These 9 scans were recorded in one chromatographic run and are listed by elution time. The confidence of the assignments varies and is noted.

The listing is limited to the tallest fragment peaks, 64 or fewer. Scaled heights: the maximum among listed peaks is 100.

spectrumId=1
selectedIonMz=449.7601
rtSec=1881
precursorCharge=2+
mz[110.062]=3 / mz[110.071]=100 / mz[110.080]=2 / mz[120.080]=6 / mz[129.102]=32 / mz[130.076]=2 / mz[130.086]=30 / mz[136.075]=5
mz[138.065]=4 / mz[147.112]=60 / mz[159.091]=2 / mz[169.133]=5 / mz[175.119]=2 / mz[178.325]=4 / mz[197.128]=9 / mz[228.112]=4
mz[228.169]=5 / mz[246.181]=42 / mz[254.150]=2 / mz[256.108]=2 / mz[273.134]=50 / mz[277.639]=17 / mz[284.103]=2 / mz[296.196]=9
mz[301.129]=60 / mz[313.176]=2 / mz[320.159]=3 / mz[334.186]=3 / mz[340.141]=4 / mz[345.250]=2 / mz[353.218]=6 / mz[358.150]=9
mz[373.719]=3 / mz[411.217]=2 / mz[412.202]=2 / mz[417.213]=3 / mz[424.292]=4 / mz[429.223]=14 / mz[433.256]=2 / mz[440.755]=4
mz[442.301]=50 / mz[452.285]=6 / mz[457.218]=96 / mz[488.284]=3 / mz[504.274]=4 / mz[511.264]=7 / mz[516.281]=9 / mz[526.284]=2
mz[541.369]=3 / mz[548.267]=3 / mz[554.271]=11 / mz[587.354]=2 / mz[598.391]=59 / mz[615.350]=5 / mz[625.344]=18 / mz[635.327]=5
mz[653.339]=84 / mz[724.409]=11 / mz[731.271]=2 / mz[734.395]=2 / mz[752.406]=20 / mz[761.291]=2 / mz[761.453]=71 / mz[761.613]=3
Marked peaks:
| m/z | ion |
|---|---|
| 147.11 | y(1) +K |
| 246.18 | y(2) +V |
| 345.25 | y(3) +V |
| 442.30 | y(4) +P |
| 541.37 | y(5) +V |
| 598.39 | y(6) +G |
| 761.45 | y(7) +Y |
| 301.13 | b(2) +HY |
| 358.15 | b(3) +G |
| 457.22 | b(4) +V |
| 554.27 | b(5) +P |
| 277.64 | b(5)^2+ |
| 653.34 | b(6) +V |
| 752.41 | b(7) +V |
| 129.10 | y(1)-H2O |
| 130.09 | y(1)-NH3 |
| 228.17 | y(2)-H2O |
| 424.29 | y(4)-H2O |
| 340.14 | b(3)-H2O |
| 635.33 | b(6)-H2O |
| 734.40 | b(7)-H2O |
| 273.13 | a(2) |
| 429.22 | a(4) |
| 625.34 | a(6) |
| 724.41 | a(7) |
| 440.76 | parent-H2O^2+ |
| 169.13 | VP-CO internal |
| 197.13 | VP internal |
| 254.15 | GVP internal |
| 296.20 | VPV internal |
| 320.16 | YGV internal |
| 353.22 | GVPV internal |
| 417.21 | YGVP internal |
| 110.07 | imm(H) |
| 136.08 | imm(Y) |
Putative peptide: HYGVPVVK
Estimated confidence: confident
Could also be: none

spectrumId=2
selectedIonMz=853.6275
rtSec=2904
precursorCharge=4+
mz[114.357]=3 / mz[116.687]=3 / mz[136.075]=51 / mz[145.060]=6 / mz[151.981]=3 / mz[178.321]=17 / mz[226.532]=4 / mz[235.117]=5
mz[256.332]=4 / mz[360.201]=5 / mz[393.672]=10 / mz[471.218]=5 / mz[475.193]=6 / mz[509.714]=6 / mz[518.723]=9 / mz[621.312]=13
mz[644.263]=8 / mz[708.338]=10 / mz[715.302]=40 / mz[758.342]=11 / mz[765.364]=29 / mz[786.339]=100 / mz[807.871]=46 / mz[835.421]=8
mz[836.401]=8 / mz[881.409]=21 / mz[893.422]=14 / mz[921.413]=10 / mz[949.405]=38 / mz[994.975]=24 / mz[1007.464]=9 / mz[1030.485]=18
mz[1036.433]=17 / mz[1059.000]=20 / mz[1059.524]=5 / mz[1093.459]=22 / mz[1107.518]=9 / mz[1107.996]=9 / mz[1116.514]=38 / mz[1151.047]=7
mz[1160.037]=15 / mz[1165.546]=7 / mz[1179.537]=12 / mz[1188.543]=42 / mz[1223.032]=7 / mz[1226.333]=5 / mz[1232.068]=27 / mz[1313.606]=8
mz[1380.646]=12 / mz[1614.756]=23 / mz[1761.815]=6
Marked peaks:
| m/z | ion |
|---|---|
| 360.20 | y(3) +GQR |
| 621.31 | y(6) +GGF |
| 708.34 | y(7) +S |
| 765.36 | y(8) +G |
| 836.40 | y(9) +A |
| 893.42 | y(10) +G |
| 1007.46 | y(11) +N |
| 1165.55 | y(13) +SA |
| 1380.65 | y(15) +SQ |
| 1614.76 | y(17) +PH |
| 807.87 | y(17)^2+ |
| 1761.82 | y(18) +F |
| 881.41 | y(18)^2+ |
| 994.98 | y(20)^2+ +NL |
| 1030.49 | y(21)^2+ +A |
| 1059.00 | y(22)^2+ +G |
| 1116.51 | y(23)^2+ +N(deam) |
| 1160.04 | y(24)^2+ +S |
| 1188.54 | y(25)^2+ +G |
| 1232.07 | y(26)^2+ +S |
| 1313.61 | y(27)^2+ +Y |
| 644.26 | b(6) |
| 715.30 | b(7) +A |
| 786.34 | b(8) +A |
| 393.67 | b(8)^2+ |
| 949.41 | b(9) +Y |
| 1036.43 | b(10) +S |
| 518.72 | b(10)^2+ |
| 1093.46 | b(11) +G |
| 1107.52 | y(23)-H2O^2+ |
| 1108.00 | y(23)-NH3^2+ |
| 1179.54 | y(25)-H2O^2+ |
| 1223.03 | y(26)-H2O^2+ |
| 509.71 | b(10)-H2O^2+ |
| 758.34 | a(8) |
| 921.41 | a(9) |
| 145.06 | SG internal |
| 136.08 | imm(Y) |
Putative peptide: REDEGGAAYSGSN(deam)GANLFPHSQSANGAGSGGFGQR
Estimated confidence: confident
Could also be: none

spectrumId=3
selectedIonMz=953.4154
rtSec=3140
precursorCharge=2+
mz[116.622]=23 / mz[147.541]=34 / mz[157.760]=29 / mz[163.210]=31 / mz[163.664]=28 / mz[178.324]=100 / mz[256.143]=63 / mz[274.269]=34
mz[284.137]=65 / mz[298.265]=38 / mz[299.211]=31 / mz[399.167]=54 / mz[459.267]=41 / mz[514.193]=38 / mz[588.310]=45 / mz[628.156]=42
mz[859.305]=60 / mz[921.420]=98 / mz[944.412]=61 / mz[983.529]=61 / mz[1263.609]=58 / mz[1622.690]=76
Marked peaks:
| m/z | ion |
|---|---|
| 459.27 | y(4) |
| 588.31 | y(5) +E |
| 1263.61 | y(11) |
| 1622.69 | y(14) +DDE |
| 284.14 | b(2) +PW |
| 399.17 | b(3) +D |
| 514.19 | b(4) +D |
| 859.31 | b(7) +ETD |
| 983.53 | y(9)-CH4SO |
| 256.14 | a(2) |
| 921.42 | parent-CH4SO^2+ |
| 944.41 | parent-H2O^2+ |
Putative peptide: PWDDETDM(ox)AQLEANVR
Estimated confidence: fairly confident
Could also be: none

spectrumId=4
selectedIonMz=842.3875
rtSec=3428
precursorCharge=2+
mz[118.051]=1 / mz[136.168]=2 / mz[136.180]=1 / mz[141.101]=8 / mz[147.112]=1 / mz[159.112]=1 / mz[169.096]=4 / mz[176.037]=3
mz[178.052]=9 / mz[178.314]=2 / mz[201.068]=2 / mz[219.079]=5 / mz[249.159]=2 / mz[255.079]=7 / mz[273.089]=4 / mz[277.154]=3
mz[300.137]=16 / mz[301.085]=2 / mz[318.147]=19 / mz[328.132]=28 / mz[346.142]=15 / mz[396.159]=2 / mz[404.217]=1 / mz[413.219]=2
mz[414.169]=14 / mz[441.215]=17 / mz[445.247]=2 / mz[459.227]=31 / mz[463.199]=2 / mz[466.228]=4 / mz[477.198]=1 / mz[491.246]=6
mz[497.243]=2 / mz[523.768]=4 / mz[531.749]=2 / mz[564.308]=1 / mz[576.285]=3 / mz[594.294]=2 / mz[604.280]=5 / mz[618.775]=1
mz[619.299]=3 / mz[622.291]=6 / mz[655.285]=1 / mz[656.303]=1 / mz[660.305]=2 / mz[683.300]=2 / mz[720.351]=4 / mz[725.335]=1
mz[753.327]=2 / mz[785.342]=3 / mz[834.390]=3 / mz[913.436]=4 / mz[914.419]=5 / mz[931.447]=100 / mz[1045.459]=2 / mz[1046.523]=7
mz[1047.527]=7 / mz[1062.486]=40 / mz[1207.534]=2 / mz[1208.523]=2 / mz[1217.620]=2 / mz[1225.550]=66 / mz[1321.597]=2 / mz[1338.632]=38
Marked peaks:
| m/z | ion |
|---|---|
| 147.11 | y(1) +K |
| 404.22 | y(3) +QE |
| 491.25 | y(4) +S |
| 619.30 | y(5) +Q |
| 720.35 | y(6) +T |
| 834.39 | y(7) +N |
| 931.45 | y(8) +P |
| 466.23 | y(8)^2+ |
| 328.13 | b(2) +C(nem)V |
| 441.22 | b(3) +I |
| 604.28 | b(4) +Y |
| 913.44 | y(8)-H2O |
| 914.42 | y(8)-NH3 |
| 1045.46 | b(8)-H2O |
| 201.07 | a(1) |
| 300.14 | a(2) |
| 413.22 | a(3) |
| 576.29 | a(4) |
| 656.30 | PNTQSQ internal |
Putative peptide: C(nem)VIYM(ox)PNTQSQEK picked at isotope +2
Estimated confidence: fairly confident
Could also be: none

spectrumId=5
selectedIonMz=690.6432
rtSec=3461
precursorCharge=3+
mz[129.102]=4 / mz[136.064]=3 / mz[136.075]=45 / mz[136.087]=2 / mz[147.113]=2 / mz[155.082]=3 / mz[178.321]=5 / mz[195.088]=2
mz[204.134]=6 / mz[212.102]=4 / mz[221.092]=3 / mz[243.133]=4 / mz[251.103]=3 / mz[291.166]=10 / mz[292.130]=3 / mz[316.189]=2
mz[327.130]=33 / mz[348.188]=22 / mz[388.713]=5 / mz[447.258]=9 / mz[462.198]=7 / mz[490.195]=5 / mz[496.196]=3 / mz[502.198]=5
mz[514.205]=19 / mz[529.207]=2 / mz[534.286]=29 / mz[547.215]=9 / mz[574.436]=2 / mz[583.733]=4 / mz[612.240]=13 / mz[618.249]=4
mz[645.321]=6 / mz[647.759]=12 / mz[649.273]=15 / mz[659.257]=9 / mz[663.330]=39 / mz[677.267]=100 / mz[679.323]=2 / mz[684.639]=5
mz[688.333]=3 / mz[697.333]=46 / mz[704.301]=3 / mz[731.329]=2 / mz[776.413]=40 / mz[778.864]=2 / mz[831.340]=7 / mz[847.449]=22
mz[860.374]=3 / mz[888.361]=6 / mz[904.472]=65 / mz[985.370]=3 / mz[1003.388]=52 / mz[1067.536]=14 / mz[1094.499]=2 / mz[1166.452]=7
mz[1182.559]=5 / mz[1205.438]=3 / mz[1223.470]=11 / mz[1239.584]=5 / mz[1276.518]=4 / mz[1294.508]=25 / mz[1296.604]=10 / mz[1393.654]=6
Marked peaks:
| m/z | ion |
|---|---|
| 147.11 | y(1) +K |
| 204.13 | y(2) +G |
| 291.17 | y(3) +S |
| 348.19 | y(4) +G |
| 447.26 | y(5) +V |
| 534.29 | y(6) +S |
| 663.33 | y(7) +E |
| 776.41 | y(8) +L |
| 388.71 | y(8)^2+ |
| 847.45 | y(9) +A |
| 904.47 | y(10) +G |
| 1067.54 | y(11) +Y |
| 1182.56 | y(12) +D |
| 1239.58 | y(13) +G |
| 1296.60 | y(14) +G |
| 1393.65 | y(15) +P |
| 697.33 | y(15)^2+ |
| 778.86 | y(16)^2+ +Y |
| 195.09 | b(2) +HG |
| 514.21 | b(5) +N(deam)GF |
| 677.27 | b(6) +Y |
| 831.34 | b(8) +PG |
| 888.36 | b(9) +G |
| 1003.39 | b(10) +D |
| 502.20 | b(10)^2+ |
| 1166.45 | b(11) +Y |
| 583.73 | b(11)^2+ |
| 1223.47 | b(12) +G |
| 612.24 | b(12)^2+ |
| 1294.51 | b(13) +A |
| 647.76 | b(13)^2+ |
| 704.30 | b(14)^2+ +L |
| 129.10 | y(1)-H2O |
| 645.32 | y(7)-H2O |
| 688.33 | y(15)-H2O^2+ |
| 496.20 | b(5)-H2O |
| 659.26 | b(6)-H2O |
| 985.37 | b(10)-H2O |
| 649.27 | a(6) |
| 684.64 | parent-H2O^3+ |
| 155.08 | PG internal |
| 212.10 | PGG internal |
| 221.09 | YG internal |
| 243.13 | LE internal |
| 292.13 | YGA internal |
| 327.13 | PGGD internal |
| 490.20 | PGGDY internal |
| 547.22 | PGGDYG internal |
| 136.08 | imm(Y) |
Putative peptide: HGN(deam)GFYPGGDYGALESVGSGK
Estimated confidence: fairly confident
Could also be: none

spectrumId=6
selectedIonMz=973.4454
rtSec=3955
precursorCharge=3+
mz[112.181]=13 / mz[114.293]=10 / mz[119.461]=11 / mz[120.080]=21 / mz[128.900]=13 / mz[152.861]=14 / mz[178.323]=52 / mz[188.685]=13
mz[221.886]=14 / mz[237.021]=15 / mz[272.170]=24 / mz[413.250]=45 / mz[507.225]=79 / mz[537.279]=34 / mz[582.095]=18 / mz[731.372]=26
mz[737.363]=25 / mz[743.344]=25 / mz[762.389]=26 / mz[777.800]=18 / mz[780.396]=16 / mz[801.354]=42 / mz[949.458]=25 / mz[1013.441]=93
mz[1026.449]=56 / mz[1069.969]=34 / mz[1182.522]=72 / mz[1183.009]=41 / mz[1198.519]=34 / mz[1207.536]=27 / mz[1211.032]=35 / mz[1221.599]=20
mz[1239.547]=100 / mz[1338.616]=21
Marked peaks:
| m/z | ion |
|---|---|
| 272.17 | y(2) +PR |
| 1013.44 | y(9) |
| 507.23 | y(9)^2+ |
| 1198.52 | y(12) +GGA |
| 1026.45 | y(21)^2+ |
| 1069.97 | y(22)^2+ +S |
| 1182.52 | y(25)^2+ +PGA |
| 1211.03 | y(26)^2+ +G |
| 1239.55 | y(27)^2+ +G |
| 780.40 | b(11) |
| 737.36 | y(7)-CH4SO |
| 1338.62 | y(14)-CH4SO |
| 1207.54 | y(27)-CH4SO^2+ |
| 537.28 | b(8)-H2O |
| 762.39 | b(11)-H2O |
| 120.08 | imm(F) |
Putative peptide: LGGGGVGGPGASPSGFGGFGFGGAPN(deam)GTM(ox)HSPR
Estimated confidence: leaning
Could also be: LGGGGVGGPGASPSGFGGFGFGGAPN(deam)GTMH(ox)SPR - doubtful
The fragments leave the site open.

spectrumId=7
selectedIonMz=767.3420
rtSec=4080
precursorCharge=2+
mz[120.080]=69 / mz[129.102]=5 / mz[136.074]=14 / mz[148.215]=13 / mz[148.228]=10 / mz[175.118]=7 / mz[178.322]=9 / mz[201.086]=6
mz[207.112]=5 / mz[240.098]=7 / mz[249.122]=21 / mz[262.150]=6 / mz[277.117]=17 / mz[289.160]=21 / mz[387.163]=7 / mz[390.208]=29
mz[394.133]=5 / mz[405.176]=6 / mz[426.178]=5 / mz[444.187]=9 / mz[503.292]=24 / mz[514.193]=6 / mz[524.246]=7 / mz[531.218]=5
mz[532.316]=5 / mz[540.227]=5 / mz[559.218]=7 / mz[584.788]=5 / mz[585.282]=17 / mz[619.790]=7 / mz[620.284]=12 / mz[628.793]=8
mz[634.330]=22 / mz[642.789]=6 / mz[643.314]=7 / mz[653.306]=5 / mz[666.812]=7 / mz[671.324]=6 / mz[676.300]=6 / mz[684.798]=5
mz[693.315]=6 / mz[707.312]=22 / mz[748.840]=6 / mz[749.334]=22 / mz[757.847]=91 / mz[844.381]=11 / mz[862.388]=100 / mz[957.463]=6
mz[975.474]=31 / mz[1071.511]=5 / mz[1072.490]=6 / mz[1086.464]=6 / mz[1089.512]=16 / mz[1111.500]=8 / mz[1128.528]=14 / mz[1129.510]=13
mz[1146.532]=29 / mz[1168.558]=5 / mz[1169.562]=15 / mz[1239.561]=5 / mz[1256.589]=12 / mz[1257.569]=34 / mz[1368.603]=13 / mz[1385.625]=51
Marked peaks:
| m/z | ion |
|---|---|
| 175.12 | y(1) +R |
| 289.16 | y(3) +GG |
| 390.21 | y(4) +T |
| 503.29 | y(5) +L |
| 634.33 | y(6) +M |
| 862.39 | y(7) +C(nem) |
| 975.47 | y(8) +L |
| 1072.49 | y(9) +N(-nh3) |
| 1129.51 | y(10) +G |
| 1257.57 | y(11) +Q |
| 277.12 | b(2) +FE |
| 405.18 | b(3) +Q |
| 559.22 | b(5) +GN(-nh3) |
| 844.38 | y(7)-H2O |
| 957.46 | y(8)-H2O |
| 1111.50 | y(10)-H2O |
| 1239.56 | y(11)-H2O |
| 620.28 | y(11)-H2O^2+ |
| 1368.60 | y(12)-H2O |
| 684.80 | y(12)-H2O^2+ |
| 387.16 | b(3)-H2O |
| 444.19 | b(4)-H2O |
| 249.12 | a(2) |
| 531.22 | a(5) |
| 120.08 | imm(F) |
Putative peptide: FEQGN(-nh3)LC(nem)MLTGGR
Estimated confidence: leaning
Could also be: none

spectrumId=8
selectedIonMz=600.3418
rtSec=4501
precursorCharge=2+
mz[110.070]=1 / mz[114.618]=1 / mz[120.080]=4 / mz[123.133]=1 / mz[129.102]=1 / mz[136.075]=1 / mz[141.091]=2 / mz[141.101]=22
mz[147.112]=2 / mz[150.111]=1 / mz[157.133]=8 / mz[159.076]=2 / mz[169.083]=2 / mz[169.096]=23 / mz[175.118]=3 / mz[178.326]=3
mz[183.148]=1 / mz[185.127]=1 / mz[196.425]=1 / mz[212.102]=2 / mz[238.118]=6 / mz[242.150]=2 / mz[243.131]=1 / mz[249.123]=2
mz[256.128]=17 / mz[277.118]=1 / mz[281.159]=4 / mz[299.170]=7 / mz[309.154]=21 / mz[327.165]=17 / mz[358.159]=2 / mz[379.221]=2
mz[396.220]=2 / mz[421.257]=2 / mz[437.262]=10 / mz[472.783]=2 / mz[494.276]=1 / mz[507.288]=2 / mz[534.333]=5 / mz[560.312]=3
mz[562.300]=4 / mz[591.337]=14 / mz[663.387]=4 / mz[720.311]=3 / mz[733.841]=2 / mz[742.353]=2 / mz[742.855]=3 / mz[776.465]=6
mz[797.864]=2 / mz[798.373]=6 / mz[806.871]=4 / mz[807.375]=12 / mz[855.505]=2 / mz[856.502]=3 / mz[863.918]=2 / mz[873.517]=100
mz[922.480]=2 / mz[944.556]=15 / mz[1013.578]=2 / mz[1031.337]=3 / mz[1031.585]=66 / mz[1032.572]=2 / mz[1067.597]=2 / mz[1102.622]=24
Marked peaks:
| m/z | ion |
|---|---|
| 175.12 | y(1) +R |
| 421.26 | y(3) +FV |
| 534.33 | y(4) +L |
| 663.39 | y(5) +E |
| 776.47 | y(6) +L |
| 873.52 | y(7) +P |
| 437.26 | y(7)^2+ |
| 944.56 | y(8) +A |
| 472.78 | y(8)^2+ |
| 1031.59 | y(9) +S |
| 1102.62 | y(10) +A |
| 169.10 | b(2) +PA |
| 256.13 | b(3) +S |
| 327.17 | b(4) +A |
| 855.51 | y(7)-H2O |
| 1013.58 | y(9)-H2O |
| 507.29 | y(9)-H2O^2+ |
| 238.12 | b(3)-H2O |
| 309.15 | b(4)-H2O |
| 141.10 | a(2) |
| 299.17 | a(4) |
| 591.34 | parent-H2O^2+ |
| 159.08 | AS internal |
| 243.13 | LE internal |
| 120.08 | imm(F) |
Putative peptide: PASAPLELFVR
Estimated confidence: confident
Could also be: none

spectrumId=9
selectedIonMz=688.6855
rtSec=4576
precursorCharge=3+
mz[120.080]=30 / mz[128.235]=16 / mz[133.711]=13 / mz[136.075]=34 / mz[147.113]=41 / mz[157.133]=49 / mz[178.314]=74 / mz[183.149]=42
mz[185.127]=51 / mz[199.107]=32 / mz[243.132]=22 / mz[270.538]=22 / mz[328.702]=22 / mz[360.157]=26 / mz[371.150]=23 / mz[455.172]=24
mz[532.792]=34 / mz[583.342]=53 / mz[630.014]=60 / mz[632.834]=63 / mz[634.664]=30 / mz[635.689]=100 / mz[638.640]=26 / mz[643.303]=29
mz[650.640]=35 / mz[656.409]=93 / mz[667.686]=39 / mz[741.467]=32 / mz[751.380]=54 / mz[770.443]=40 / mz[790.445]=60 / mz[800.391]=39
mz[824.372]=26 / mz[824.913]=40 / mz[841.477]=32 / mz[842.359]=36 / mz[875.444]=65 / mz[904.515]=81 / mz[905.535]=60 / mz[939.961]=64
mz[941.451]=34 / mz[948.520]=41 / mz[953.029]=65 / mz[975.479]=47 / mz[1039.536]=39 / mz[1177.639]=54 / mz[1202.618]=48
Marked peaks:
| m/z | ion |
|---|---|
| 147.11 | y(1) +K |
| 583.34 | y(5) |
| 1039.54 | y(9) |
| 1202.62 | y(10) +Y |
| 751.38 | y(13)^2+ +AEV |
| 824.91 | y(14)^2+ +F |
| 875.44 | y(15)^2+ +T |
| 939.96 | y(16)^2+ +E |
| 975.48 | y(17)^2+ +A |
| 185.13 | b(2) +IA |
| 157.13 | a(2) |
| 120.08 | imm(F) |
| 136.08 | imm(Y) |
Putative peptide: IAETFAEVYFATHPPEIK picked at isotope +1
Estimated confidence: fairly confident
Could also be: none

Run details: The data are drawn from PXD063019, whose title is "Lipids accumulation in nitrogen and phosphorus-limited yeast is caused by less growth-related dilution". Species in the dataset: Yarrowia lipolytica and Rhodotorula toruloides. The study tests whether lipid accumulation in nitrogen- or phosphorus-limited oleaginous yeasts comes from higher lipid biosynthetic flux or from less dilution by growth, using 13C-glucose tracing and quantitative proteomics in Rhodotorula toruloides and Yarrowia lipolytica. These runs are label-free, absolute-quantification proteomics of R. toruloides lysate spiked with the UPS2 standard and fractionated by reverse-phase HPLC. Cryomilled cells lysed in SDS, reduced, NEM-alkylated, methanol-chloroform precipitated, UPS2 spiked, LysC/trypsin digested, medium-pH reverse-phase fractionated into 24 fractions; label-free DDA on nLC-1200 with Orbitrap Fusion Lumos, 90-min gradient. Experimental condition: strain: IFO0880; material: cells; method: label-free data-dependent acquisition, Orbitrap Fusion Lumos. enzyme=trypsin. MS/MS fragmentation: HCD.